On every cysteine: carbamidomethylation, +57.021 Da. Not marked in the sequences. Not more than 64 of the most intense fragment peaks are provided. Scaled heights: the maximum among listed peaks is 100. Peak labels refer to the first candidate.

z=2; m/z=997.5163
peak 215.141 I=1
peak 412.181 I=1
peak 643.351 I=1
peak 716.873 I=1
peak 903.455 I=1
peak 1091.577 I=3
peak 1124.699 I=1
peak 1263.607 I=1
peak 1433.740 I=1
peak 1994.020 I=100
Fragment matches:
* 1091.577 = y10
* 1433.740 = y14
* 903.455 = b10
* 1994.020 = prec
Top candidate: TSSATLVAGDAGAFRVDEVK - tentative
Precursor neutral mass: 1993.018 Da

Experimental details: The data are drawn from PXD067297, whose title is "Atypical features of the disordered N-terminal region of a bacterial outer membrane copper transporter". Sample: Caulobacter vibrioides NA1000. Recorded for this sample: strain: NA1000; medium: PYE. Protein cleavage by trypsin. Spectra from timsTOF Pro.